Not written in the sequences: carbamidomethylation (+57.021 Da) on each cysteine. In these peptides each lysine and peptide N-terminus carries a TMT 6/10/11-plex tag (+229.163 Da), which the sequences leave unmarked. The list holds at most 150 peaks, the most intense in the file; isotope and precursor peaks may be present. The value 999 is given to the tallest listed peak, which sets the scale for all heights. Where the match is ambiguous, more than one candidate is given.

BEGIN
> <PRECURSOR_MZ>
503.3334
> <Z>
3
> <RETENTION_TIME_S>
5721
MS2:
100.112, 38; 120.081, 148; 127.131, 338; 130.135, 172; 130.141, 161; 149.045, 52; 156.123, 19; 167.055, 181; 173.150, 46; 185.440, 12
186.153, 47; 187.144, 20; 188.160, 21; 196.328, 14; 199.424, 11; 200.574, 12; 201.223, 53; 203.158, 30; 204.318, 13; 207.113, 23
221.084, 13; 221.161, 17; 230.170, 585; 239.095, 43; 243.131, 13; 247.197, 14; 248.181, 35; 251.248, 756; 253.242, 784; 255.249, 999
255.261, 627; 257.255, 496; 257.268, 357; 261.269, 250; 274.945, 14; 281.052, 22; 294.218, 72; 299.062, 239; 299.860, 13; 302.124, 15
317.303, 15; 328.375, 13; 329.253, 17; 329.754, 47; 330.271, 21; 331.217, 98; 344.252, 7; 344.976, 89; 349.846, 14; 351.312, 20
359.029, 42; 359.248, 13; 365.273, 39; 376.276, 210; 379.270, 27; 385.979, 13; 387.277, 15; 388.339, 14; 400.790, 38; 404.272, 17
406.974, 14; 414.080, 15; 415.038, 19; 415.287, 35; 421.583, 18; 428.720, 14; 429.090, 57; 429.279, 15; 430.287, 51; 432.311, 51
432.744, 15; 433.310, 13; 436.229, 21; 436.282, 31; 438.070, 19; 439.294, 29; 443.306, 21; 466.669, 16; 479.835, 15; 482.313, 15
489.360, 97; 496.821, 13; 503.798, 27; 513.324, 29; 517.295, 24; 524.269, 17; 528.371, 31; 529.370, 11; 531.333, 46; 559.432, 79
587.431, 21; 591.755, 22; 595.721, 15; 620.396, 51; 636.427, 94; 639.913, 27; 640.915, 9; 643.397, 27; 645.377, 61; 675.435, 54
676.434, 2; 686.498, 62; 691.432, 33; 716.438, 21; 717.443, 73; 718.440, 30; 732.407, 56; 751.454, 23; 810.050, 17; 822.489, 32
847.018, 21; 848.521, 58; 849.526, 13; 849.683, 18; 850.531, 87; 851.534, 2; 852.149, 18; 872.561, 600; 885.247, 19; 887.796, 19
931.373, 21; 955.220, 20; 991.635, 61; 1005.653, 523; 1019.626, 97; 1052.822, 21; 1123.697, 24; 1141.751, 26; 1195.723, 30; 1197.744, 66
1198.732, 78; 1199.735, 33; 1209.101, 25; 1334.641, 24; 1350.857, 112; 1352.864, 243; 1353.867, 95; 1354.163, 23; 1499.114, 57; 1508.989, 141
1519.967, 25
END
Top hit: KVADFIK (90%)
PTMs: only the fixed ones
Formula: C63[13C]12H125N12[15N]3O16
Precursor error: +2.7 ppm
Matched intensity: 25%
Bonds covered: 6 of 6
From protein: Dehydrogenase/reductase (SDR family) member 9 (A0A3Q2DN16)
Position in protein: 93-99
Species: Cyprinodon variegatus
Residues the ladder does not order: none
Interpreted peaks: 376.276: y(1)+, 489.360: y(2)+, 636.427: y(3)+, 751.454: y(4)+, 822.489: y(5)+, 587.431: b(1)+, 294.218: b(1)++, 686.498: b(2)+, 379.270: b(3)++, 872.561: b(4)+, 1019.626: b(5)+, 359.248: y(1)-NH3+, 559.432: a(1)+, 991.635: a(5)+, 120.081: Imm-F, 230.170: cleaved tag, 127.131: reporter, 130.135: reporter, 130.141: reporter

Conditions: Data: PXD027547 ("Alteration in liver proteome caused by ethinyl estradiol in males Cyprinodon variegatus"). Organism(s): Cyprinodon variegatus. Experimental condition: run type: fraction series; material: liver; sex: male; TMT mix: 5 ethinyl estradiol 100 ng/L pools and 5 solvent control (DMSO) pools; time: 7 days exposure. Proteins were digested with trypsin. Run on LTQ Orbitrap Elite.